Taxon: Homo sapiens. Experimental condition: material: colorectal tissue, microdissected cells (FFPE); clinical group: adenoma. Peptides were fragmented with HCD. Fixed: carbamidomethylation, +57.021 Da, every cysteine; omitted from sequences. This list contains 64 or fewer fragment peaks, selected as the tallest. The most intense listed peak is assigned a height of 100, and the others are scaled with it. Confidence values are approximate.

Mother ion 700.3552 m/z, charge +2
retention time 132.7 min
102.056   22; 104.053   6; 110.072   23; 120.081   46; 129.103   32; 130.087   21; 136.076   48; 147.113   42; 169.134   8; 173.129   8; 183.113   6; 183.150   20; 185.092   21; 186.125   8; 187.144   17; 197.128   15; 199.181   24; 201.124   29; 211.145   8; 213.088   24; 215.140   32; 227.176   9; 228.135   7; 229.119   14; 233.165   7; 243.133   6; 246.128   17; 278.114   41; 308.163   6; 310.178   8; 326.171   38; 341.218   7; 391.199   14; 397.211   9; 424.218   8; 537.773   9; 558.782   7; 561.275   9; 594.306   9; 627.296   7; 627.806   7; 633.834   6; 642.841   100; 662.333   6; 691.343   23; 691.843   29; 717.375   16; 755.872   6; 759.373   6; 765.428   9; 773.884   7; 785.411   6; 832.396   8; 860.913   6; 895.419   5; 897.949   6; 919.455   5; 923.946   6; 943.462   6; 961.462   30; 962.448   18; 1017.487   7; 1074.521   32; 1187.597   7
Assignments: 147.113 y(1), 310.178 y(2), 424.218 y(4), 561.275 y(5), 717.375 y(6), 832.396 y(7), 961.462 y(8), 1074.521 y(9), 537.773 y(9)^2+, 1187.597 y(10), 594.306 y(10)^2+, 642.841 y(11)^2+, 213.088 b(2), 326.171 b(3), 627.296 b(11)^2+, 129.103 y(1)-H2O, 130.087 y(1)-NH3, 633.834 y(11)-H2O^2+, 308.163 b(3)-H2O, 185.092 a(2), 691.343 parent-H2O^2+, 691.843 parent-NH3^2+, 183.150 PI-CO internal, 199.181 II-CO internal, 211.145 PI internal, 215.140 IE-CO internal, 227.176 II internal, 243.133 IE internal, 278.114 GGY internal, 102.056 E immonium, 110.072 H immonium, 136.076 Y immonium
Best match: DPIIEDRHGGYK, near certain
Modifications: none
Bond coverage: 10 of 11
Source protein: Creatine kinase B-type (CKB, P12277)
Position in protein: 90-101
Observed mass: 1398.696 Da
Order not shown by the fragments: none